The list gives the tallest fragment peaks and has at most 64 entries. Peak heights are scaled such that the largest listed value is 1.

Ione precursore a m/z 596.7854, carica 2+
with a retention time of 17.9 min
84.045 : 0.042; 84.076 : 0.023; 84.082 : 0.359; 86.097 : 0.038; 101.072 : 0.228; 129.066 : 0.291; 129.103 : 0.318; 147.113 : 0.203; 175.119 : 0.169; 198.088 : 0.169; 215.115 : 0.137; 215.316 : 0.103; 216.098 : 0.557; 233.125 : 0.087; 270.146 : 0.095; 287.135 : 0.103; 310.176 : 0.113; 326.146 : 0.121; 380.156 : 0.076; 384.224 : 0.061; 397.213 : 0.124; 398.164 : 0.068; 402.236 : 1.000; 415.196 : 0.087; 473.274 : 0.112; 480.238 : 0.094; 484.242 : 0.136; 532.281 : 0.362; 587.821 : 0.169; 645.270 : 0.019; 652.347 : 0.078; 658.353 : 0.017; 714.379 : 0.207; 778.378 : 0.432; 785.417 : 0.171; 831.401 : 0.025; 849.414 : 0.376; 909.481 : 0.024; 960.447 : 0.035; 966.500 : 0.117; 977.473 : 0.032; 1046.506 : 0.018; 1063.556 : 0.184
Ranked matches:
- GASQAGM[Oxidation]TAPGTK | 99%
Modified residues: oxidation on M7; Elemental formula: C47H81N15O19S; Calculated monoisotopic mass: 1191.5554 Da; Bond coverage: 7 of 12; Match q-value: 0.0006; Organism: Mus musculus; Precursor neutral mass: 1191.556 Da; Residues the ladder does not order: G1-A2, G6-T8, P10-T12
Assigned peaks:
84.045 : 0.042 imm Q-17; 84.076 : 0.023 unknown; 84.082 : 0.359 imm K-17; 86.097 : 0.038 unknown; 101.072 : 0.228 a2; 129.066 : 0.291 b2; 129.103 : 0.318 y1-18; 147.113 : 0.203 y1; 175.119 : 0.169 unknown; 198.088 : 0.169 b3-18; 215.115 : 0.137 unknown; 215.316 : 0.103 unknown; 216.098 : 0.557 b3; 233.125 : 0.087 unknown; 270.146 : 0.095 internal-TAP; 287.135 : 0.103 internal-ASQ; 310.176 : 0.113 unknown; 326.146 : 0.121 b4-18; 380.156 : 0.076 unknown; 384.224 : 0.061 y4-18; 397.213 : 0.124 unknown; 398.164 : 0.068 b5-17; 402.236 : 1.000 y4; 415.196 : 0.087 b5; 473.274 : 0.112 y5; 480.238 : 0.094 y10-18(2+); 484.242 : 0.136 unknown; 532.281 : 0.362 unknown; 587.821 : 0.169 unknown; 645.270 : 0.019 unknown; 652.347 : 0.078 unknown; 658.353 : 0.017 unknown; 714.379 : 0.207 y8-64; 778.378 : 0.432 y8; 785.417 : 0.171 y9-64; 831.401 : 0.025 y9-18; 849.414 : 0.376 y9; 909.481 : 0.024 unknown; 960.447 : 0.035 y10-17; 966.500 : 0.117 unknown; 977.473 : 0.032 y10; 1046.506 : 0.018 unknown; 1063.556 : 0.184 unknown
Likely also present: KPGEKTFTQR, 2+, precursor 596.33. Ions: 175.119 (y1), 652.347 (y5), 909.481 (y7), 966.500 (y8), 1063.556 (y9)

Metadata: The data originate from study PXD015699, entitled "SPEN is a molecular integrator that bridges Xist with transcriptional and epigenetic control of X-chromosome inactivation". The sample was sourced from Mus musculus. The sample: material: nuclear extract; extract: GFP-trap immunoprecipitate. Digestion protease: trypsin. Recorded with HCD fragmentation (instrument: Q Exactive HF-X).